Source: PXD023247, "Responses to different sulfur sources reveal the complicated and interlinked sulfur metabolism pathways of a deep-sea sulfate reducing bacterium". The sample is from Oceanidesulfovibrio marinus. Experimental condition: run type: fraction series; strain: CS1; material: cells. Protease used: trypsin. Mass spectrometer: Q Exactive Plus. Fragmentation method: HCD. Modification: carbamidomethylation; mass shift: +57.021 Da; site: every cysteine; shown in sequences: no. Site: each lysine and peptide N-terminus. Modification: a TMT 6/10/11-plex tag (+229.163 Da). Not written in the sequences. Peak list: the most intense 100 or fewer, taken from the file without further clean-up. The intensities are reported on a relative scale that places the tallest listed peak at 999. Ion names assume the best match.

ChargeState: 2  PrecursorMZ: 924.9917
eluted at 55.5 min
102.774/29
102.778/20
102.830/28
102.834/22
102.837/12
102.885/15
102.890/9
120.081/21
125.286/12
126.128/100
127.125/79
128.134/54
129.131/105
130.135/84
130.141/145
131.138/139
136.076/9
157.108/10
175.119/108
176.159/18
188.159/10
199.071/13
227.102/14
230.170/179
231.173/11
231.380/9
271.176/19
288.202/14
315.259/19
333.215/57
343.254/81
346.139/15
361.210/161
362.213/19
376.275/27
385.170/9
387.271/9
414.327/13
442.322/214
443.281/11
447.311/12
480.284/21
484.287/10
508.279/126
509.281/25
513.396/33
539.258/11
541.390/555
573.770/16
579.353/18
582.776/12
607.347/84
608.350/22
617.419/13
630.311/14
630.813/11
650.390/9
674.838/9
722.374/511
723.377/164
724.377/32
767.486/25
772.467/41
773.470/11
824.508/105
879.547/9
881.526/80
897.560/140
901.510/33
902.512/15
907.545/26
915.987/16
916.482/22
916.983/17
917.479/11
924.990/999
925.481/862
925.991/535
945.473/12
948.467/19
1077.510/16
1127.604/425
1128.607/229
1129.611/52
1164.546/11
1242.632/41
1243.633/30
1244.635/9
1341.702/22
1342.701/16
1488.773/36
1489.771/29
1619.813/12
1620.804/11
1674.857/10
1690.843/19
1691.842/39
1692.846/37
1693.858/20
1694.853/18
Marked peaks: 175.119 y(1) +R, 288.202 y(2) +L, 387.271 y(3) +V, 772.467 y(7), 901.510 y(8) +E, 1127.604 y(10) +PE, 1242.632 y(11) +D, 1341.702 y(12) +V, 1488.773 y(13) +F, 361.210 b(1) +M, 508.279 b(2) +F, 607.347 b(3) +V, 722.374 b(4) +D, 948.467 b(6) +PE, 1077.510 b(7) +E, 1164.546 b(8) +S, 1674.857 b(13), 157.108 y(1)-H2O, 271.176 y(2)-NH3, 484.287 y(4)-NH3, 333.215 a(1), 480.284 a(2), 579.353 a(3), 915.987 prec-H2O 2+, 916.482 prec-NH3 2+, 924.990 prec 2+, 227.102 internal PE, 120.081 imm. F, 230.170 tag ion, 126.128 reporter, 127.125 reporter, 128.134 reporter, 129.131 reporter, 130.135 reporter, 130.141 reporter, 131.138 reporter, 231.173 tag ion iso1, 362.213 b(1) iso1, 509.281 b(2) iso1, 608.350 b(3) iso1, 723.377 b(4) iso1, 724.377 b(4) iso2, 773.470 y(7) iso1, 902.512 y(8) iso1, 916.983 prec-NH3 2+ iso1, 917.479 prec-NH3 2+ iso2, 1128.607 y(10) iso1, 1129.611 y(10) iso2, 1243.633 y(11) iso1, 1244.635 y(11) iso2, 1342.701 y(12) iso1, 1489.771 y(13) iso1
Candidates:
#1 MFVDPEESLANVLR	very high
Modifications: only the fixed ones
Mass error: +1.8 ppm
Share of listed intensity explained: 58%
Observed mass: 1847.969 Da
Termini: one end was not made by the enzyme
Residues whose order the peaks leave open: P5-E6, L9-N11